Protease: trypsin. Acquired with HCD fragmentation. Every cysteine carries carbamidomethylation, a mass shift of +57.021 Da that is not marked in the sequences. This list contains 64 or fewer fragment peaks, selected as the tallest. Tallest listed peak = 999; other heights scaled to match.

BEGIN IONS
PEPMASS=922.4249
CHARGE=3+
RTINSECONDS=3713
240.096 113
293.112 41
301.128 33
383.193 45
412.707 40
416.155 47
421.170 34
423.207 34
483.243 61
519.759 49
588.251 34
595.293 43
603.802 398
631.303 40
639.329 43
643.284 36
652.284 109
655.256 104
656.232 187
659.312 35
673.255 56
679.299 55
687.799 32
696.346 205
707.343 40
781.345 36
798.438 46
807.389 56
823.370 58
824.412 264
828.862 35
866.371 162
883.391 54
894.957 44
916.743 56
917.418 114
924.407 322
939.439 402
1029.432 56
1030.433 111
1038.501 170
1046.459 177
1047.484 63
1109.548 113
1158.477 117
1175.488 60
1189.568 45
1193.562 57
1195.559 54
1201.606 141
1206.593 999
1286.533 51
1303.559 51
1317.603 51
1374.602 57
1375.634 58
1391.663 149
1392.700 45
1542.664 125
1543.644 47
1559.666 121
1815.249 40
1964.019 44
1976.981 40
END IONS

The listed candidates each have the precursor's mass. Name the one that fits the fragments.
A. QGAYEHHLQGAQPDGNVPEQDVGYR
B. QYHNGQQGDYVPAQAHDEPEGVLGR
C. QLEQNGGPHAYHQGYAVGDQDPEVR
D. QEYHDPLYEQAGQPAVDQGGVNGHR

D
Tally of matched b and y ions: 0 for A, 0 for B, 1 for C and 24 for D.

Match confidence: 99%
Fragment ions: y4 (483.24); y6 (639.33); y7 (696.35); y8 (824.41); y8^2+ (412.71); y9 (939.44); y10 (1038.50); y10^2+ (519.76); y11 (1109.55); y12 (1206.59); y12^2+ (603.80); y14 (1391.66); b3 (421.17); b5 (673.26); b7 (883.39); b8 (1046.46); b9 (1175.49); b9^2+ (588.25); b10 (1303.56); b10^2+ (652.28); b11 (1374.60); b11^2+ (687.80); b13 (1559.67); b14^2+ (828.86); y8-NH3 (807.39); y12-NH3 (1189.57); y12-NH3^2+ (595.29); y13-NH3^2+ (659.31); b2-H2O (240.10); b5-H2O (655.26); b5-NH3 (656.23); b7-NH3 (866.37); b8-NH3 (1029.43); b9-NH3 (1158.48); b10-NH3 (1286.53); b10-H2O^2+ (643.28); b11-NH3^2+ (679.30); b13-NH3 (1542.66); precursor-NH3^3+ (916.74); internal EY (293.11); internal YH (301.13); internal PAVD (383.19); internal YHD (416.16); internal PLYEQ (631.30)